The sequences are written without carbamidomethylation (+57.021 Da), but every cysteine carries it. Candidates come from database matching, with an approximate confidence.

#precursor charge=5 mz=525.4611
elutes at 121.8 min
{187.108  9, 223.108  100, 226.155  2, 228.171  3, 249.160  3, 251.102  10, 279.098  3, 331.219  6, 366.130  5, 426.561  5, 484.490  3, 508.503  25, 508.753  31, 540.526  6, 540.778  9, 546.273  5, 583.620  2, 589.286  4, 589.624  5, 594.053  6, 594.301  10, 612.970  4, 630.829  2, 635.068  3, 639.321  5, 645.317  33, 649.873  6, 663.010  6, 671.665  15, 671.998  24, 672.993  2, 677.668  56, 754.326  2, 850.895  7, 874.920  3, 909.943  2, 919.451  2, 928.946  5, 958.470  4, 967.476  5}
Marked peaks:
* 223.108 = a2
* 226.155 = internal-KP
* 228.171 = internal-VK
* 251.102 = b2
* 279.098 = internal-YD
* 331.219 = y2
* 366.130 = b3
* 426.561 = y10 3+
* 546.273 = y13 3+
* 589.286 = y14 3+
* 589.624 = y14 3+ isotope
* 612.970 = y15 3+
* 630.829 = y10-NH3 2+
* 645.317 = y16 3+
* 677.668 = y17 3+
* 874.920 = y14-NH3 2+
* 909.943 = y15-H2O 2+
* 958.470 = y16-H2O 2+
* 967.476 = y16 2+
Candidate peptides:
1) SYDVKPPAETEEQREAYLADRR, probability 90%
Mods: none; Elemental formula: C112H175N33O40; Calculated monoisotopic mass: 2622.2674 Da; Matched intensity: 58%; Precursor neutral mass: 2622.269 Da

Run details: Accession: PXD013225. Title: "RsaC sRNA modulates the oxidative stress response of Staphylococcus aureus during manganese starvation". In terms of species, the sample is from Staphylococcus aureus. Experimental condition: material: cytoplasmic proteins; method: label-free nanoLC-MS/MS. For digestion, trypsin was used.